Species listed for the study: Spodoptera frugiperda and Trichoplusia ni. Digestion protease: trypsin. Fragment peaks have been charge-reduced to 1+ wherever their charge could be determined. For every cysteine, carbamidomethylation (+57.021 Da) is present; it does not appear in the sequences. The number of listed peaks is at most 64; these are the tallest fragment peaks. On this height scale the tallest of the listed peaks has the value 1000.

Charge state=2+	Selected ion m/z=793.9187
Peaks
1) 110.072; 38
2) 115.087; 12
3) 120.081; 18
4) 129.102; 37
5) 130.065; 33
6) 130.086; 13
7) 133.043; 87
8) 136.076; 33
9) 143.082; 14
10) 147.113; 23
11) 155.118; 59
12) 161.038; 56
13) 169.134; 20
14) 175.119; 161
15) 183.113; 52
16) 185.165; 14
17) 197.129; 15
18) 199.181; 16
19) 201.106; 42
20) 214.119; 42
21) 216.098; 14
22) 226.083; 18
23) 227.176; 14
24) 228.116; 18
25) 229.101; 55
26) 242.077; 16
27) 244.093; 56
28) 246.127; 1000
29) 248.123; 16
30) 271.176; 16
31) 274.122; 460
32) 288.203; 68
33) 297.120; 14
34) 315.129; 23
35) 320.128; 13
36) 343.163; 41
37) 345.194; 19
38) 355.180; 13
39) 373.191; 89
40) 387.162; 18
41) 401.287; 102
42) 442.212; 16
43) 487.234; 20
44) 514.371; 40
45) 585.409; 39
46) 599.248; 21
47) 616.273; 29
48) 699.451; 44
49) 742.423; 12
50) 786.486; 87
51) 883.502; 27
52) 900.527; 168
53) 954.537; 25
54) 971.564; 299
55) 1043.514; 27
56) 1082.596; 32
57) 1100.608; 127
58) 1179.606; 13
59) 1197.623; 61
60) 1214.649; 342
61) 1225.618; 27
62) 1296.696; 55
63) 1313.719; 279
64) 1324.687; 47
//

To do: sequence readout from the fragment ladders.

In neutral form, the 2+ precursor at m/z 793.9187 has a mass of 1585.823 Da.

y series, C-terminal residue first, counted from water plus a proton (19.018):
y1 175.119: +156.101 = R
y2 288.203: +113.084 = L/I
y3 401.287: +113.084 = L/I
y4 514.371: +113.084 = L/I
y5 585.409: +71.038 = A
y6 699.451: +114.042 = N
y7 786.486: +87.035 = S
y8 900.527: +114.041 = N
y9 971.564: +71.037 = A
y10 1100.608: +129.044 = E
y11 1214.649: +114.041 = N
y12 1313.719: +99.070 = V
Between the last y ion and the whole peptide (MH+): 273.11 = perhaps C(+57.02) + L/I, or S + W (order unknown)

b series, N-terminal residue first, counted from a proton (1.007):
b2 274.122: +273.115 = perhaps C(+57.02) + L/I, or S + W (order unknown)
b3 373.191: +99.069 = V
b4 487.234: +114.043 = N
b5 616.273: +129.039 = E

That gives <273.115>VNEANSNALLLR; these steps do not settle the rest. L is written for L/I.

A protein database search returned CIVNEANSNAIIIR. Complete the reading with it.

273.115 Da is C[Carbamidomethyl]I, whose residues add up to 273.115.
The peptide's calculated mass is 1585.825 Da.

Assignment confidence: 99%
Fragment ions:
a2 246.127
b2 274.122
y11 1214.649
y9 971.564
y12 1313.719
y8 900.527
y1 175.119
y10 1100.608
y3 401.287
b3 373.191
y7 786.486
a1 133.043
y2 288.203
y11-NH3 1197.623
internal NE 244.093
y12-NH3 1296.696
y6 699.451
internal VN 214.119
internal VNE 343.163
y4 514.371
y5 585.409
y10-H2O 1082.596
b5 616.273
y8-NH3 883.502
y9-NH3 954.537
internal NEA 315.129
b5-NH3 599.248
b4 487.234
a3 345.194
internal ANSN 387.162
internal NE-H2O 226.083
y2-NH3 271.176
internal II-CO 199.181
internal NE-CO 216.098
internal NEA-H2O 297.120
internal II 227.176
b3-H2O 355.180